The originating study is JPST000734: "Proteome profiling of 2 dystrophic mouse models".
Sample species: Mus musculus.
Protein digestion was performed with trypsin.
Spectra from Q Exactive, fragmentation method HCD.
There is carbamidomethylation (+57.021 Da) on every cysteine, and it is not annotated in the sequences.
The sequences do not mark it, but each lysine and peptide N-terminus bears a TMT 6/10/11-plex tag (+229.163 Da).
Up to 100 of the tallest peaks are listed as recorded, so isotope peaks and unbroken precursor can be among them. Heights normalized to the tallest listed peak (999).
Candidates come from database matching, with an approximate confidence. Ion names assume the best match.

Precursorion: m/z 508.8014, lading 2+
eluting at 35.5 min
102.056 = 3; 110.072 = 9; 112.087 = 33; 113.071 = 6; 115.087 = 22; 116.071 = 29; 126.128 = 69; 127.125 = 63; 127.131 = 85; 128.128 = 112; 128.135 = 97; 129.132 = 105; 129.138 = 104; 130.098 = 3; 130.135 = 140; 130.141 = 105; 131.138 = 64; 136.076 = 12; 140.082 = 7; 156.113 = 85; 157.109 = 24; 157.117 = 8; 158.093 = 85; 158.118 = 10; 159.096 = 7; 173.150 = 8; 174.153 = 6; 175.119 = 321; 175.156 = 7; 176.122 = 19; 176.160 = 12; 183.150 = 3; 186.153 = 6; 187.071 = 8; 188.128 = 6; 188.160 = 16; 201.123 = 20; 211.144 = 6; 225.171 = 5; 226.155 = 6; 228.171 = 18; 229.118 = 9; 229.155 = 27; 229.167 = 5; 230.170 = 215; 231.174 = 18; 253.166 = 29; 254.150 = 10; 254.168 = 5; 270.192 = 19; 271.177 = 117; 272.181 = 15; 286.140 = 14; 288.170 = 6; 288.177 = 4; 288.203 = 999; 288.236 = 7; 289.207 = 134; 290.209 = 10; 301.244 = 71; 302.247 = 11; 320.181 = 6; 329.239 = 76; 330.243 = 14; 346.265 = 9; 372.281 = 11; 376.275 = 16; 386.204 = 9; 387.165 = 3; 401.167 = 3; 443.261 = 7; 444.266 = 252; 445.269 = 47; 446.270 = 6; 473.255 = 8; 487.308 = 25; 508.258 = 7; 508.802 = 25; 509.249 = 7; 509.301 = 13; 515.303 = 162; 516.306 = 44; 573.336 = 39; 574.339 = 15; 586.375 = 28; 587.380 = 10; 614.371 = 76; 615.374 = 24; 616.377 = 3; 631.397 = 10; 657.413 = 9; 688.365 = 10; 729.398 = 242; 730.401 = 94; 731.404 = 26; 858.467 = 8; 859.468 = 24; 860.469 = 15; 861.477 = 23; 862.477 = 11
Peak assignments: 112.09 = immonium R-NH3 | 126.13 = reporter | 127.13 = reporter | 127.13 = reporter | 128.13 = reporter | 128.14 = reporter | 129.13 = reporter | 129.14 = reporter | 130.14 = reporter | 130.14 = reporter | 131.14 = reporter | 157.11 = y1-H2O | 158.09 = y1-NH3 | 159.10 = y1-NH3 isotope | 175.12 = y1 | 176.12 = y1 isotope | 187.07 = int. DA | 201.12 = int. DL-CO | 229.12 = int. DL | 230.17 = cleaved tag | 231.17 = cleaved tag isotope | 270.19 = y2-H2O | 271.18 = y2-NH3 | 272.18 = y2-NH3 isotope | 286.14 = int. DAV | 288.20 = y2 | 289.21 = y2 isotope | 290.21 = y2 2nd isotope | 301.24 = a1 | 302.25 = a1 isotope | 329.24 = b1 | 330.24 = b1 isotope | 386.20 = y3-NH3 | 401.17 = int. DAVD | 444.27 = b2 | 445.27 = b2 isotope | 446.27 = b2 2nd isotope | 487.31 = a3 | 508.80 = parent(2+) | 509.30 = parent(2+) isotope | 515.30 = b3 | 516.31 = b3 isotope | 573.34 = y5 | 574.34 = y5 isotope | 586.38 = a4 | 587.38 = a4 isotope | 614.37 = b4 | 615.37 = b4 isotope | 616.38 = b4 2nd isotope | 688.37 = y6 | 729.40 = b5 | 730.40 = b5 isotope | 731.40 = b5 2nd isotope
Potential peptides:
* VDAVDLR, high
Mods: only the fixed ones | Theoretical neutral mass: 1015.5865 Da | Mass error: +1.7 ppm | Protein's organism: Mus musculus | Observed mass: 1015.588 Da | Residues the ladder does not order: none